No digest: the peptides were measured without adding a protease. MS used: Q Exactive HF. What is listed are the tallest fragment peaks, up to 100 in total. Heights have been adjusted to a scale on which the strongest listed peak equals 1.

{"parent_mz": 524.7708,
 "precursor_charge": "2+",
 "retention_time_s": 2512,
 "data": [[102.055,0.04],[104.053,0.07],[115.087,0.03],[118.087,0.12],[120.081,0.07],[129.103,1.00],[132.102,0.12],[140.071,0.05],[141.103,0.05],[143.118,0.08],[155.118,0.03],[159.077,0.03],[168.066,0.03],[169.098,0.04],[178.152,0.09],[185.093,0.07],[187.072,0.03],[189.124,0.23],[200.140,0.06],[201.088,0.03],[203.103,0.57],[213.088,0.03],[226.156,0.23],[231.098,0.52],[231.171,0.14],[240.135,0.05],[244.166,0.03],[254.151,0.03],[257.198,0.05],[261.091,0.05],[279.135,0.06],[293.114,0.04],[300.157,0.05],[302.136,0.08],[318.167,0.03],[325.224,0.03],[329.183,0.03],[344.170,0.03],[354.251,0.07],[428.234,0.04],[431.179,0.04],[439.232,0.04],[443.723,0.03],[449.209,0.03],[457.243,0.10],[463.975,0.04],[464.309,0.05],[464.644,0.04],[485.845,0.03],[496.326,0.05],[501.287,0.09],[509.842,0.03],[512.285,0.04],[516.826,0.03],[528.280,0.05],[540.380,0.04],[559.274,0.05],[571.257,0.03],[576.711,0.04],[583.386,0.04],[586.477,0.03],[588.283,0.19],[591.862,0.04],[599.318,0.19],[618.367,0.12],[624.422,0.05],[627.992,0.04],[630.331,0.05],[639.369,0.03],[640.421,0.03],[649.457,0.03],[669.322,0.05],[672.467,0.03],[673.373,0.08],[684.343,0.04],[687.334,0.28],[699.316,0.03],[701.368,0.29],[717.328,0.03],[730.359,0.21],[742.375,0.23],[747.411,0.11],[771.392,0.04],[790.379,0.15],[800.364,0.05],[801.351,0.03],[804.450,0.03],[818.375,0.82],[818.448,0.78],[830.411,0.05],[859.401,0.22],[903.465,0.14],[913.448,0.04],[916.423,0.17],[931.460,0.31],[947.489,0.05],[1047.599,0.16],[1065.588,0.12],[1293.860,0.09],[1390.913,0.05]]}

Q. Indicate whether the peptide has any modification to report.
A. Nope.

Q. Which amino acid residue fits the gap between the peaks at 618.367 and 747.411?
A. The gap amounts to 129.044; the matching residue is glutamate (E) at residue mass 129.043.

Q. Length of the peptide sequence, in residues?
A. Number of residues: 9.

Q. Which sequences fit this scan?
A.
1) TEAEKQMLV - 0.99

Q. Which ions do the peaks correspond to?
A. imm. E = 102.055 | imm. M = 104.053 | y1+ = 118.087 | a2+ = 203.103 | b2-H2O+ = 213.088 | b2+ = 231.098 | y2+ = 231.171 | b3+ = 302.136 | int AEK = 329.183 | b6++ = 344.170 | b4+ = 431.179 | int AEKQ = 457.243 | int KQML = 501.287 | b5+ = 559.274 | y5+ = 618.367 | b6-H2O+ = 669.322 | b6+ = 687.334 | y6+ = 747.411 | a7+ = 790.379 | b7-H2O+ = 800.364 | b7-NH3+ = 801.351 | b7+ = 818.375 | y7+ = 818.448 | a8+ = 903.465 | b8-H2O+ = 913.448 | b8+ = 931.460 | y8+ = 947.489

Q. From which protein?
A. Serine/threonine-protein kinase Nek2 (NEK2, P51955), residues 45 to 53.

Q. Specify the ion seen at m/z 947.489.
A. The peak at m/z 947.489 belongs to y8+, i.e. the last 8 residues (EAEKQMLV), charge 1+.

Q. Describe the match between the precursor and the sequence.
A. Referenced to the computed m/z of 524.7708, the error is 0.0 ppm.

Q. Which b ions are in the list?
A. b2, b3, b4, b5, b6, b7 and b8.